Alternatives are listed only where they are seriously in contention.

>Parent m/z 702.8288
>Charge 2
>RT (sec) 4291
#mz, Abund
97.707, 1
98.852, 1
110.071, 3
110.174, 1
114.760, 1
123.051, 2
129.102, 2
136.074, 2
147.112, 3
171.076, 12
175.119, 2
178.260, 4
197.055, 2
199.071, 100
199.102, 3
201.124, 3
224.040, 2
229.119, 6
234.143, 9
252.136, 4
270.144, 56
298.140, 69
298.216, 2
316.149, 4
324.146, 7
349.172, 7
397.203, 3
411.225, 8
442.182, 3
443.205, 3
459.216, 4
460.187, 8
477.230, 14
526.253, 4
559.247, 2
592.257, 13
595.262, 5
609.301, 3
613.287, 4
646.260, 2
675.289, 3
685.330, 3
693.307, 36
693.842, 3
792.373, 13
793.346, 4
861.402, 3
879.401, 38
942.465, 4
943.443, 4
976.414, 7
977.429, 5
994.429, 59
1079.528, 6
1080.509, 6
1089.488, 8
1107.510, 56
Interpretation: (+26.02)-DGVLDSVTDQDSK
How sure: 90%
Other contenders: nothing close
Calculated monoisotopic mass: 1403.6416 Da; Precursor error: +1.0 ppm; Explained intensity: 85%; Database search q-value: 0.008; Observed mass: 1403.643 Da
Annotated peaks: 129.102 y1-H2O | 147.112 y1 | 171.076 a2 | 199.071 b2 | 201.124 VT internal | 229.119 LD internal | 234.143 y2 | 270.144 a3 | 298.140 b3 | 316.149 LDS internal | 349.172 y3 | 411.225 b4 | 459.216 y4-H2O | 477.230 y4 | 526.253 b5 | 592.257 y5 | 595.262 b6-H2O | 613.287 b6 | 675.289 y6-H2O | 693.307 y6 | 792.373 y7 | 861.402 y8-H2O | 879.401 y8 | 976.414 y9-H2O | 994.429 y9 | 1089.488 y10-H2O | 1107.510 y10

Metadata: Conditions of this sample: organism: Saccharomyces cerevisiae. Digest: trypsin. The experiment used HCD for fragmentation.